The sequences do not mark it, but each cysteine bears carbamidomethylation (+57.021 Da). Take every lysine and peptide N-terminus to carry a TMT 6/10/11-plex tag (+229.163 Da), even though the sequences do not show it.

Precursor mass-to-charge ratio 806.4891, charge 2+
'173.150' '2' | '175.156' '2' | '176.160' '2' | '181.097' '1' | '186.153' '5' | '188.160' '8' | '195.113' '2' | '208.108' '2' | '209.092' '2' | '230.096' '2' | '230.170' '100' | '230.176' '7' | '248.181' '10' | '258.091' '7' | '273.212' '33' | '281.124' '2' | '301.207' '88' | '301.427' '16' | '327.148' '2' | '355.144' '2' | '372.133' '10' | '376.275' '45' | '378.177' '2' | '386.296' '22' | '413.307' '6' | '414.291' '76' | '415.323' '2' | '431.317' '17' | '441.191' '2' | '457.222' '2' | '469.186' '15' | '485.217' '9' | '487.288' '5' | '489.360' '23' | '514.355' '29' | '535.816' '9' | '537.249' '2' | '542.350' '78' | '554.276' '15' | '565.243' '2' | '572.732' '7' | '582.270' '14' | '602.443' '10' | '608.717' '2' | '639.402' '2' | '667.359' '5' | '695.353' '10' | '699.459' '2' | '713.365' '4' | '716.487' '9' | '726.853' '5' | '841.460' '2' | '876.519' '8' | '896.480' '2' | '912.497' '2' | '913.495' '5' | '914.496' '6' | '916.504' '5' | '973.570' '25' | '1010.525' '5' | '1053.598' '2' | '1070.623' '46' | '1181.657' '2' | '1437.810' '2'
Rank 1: ALQPPCNLLK, probability 99%
PTMs: only the fixed ones
Chemical formula: C67[13C]8H128N16[15N]2O18S
Precursor mass error: +3.3 ppm
Matched intensity: 82%
Bonds covered: 9 of 9
Protein match: Long-chain-fatty-acid--CoA ligase 6 (Acsl6, Q91WC3)
Position in protein: 50-59
Order taken from the database: none
What each peak is:
'173.150' '2' n/a | '175.156' '2' n/a | '176.160' '2' n/a | '181.097' '1' n/a | '186.153' '5' n/a | '188.160' '8' n/a | '195.113' '2' internal PP | '208.108' '2' n/a | '209.092' '2' n/a | '230.096' '2' internal PC-CO | '230.170' '100' cleaved tag | '230.176' '7' n/a | '248.181' '10' n/a | '258.091' '7' internal PC | '273.212' '33' a1 | '281.124' '2' n/a | '301.207' '88' b1 | '301.427' '16' n/a | '327.148' '2' n/a | '355.144' '2' internal PPC | '372.133' '10' internal PCN | '376.275' '45' y1 | '378.177' '2' n/a | '386.296' '22' a2 | '413.307' '6' n/a | '414.291' '76' b2 | '415.323' '2' n/a | '431.317' '17' n/a | '441.191' '2' n/a | '457.222' '2' n/a | '469.186' '15' internal PPCN | '485.217' '9' internal PCNL | '487.288' '5' y6++ | '489.360' '23' y2 | '514.355' '29' a3 | '535.816' '9' y7++ | '537.249' '2' n/a | '542.350' '78' b3 | '554.276' '15' n/a | '565.243' '2' n/a | '572.732' '7' n/a | '582.270' '14' internal PPCNL | '602.443' '10' y3 | '608.717' '2' n/a | '639.402' '2' b4 | '667.359' '5' n/a | '695.353' '10' internal PPCNLL | '699.459' '2' y4-NH3 | '713.365' '4' n/a | '716.487' '9' y4 | '726.853' '5' n/a | '841.460' '2' n/a | '876.519' '8' y5 | '896.480' '2' b6 | '912.497' '2' n/a | '913.495' '5' n/a | '914.496' '6' n/a | '916.504' '5' n/a | '973.570' '25' y6 | '1010.525' '5' b7 | '1053.598' '2' y7-NH3 | '1070.623' '46' y7 | '1181.657' '2' y8-NH3 | '1437.810' '2' n/a

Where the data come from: The sample analysed here came from Mus musculus. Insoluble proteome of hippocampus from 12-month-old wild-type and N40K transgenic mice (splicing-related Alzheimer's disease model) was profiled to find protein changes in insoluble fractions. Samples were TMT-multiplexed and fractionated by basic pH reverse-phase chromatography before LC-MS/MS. Digestion protease: trypsin. Tandem mass spectra were obtained on Q Exactive HF by means of HCD fragmentation.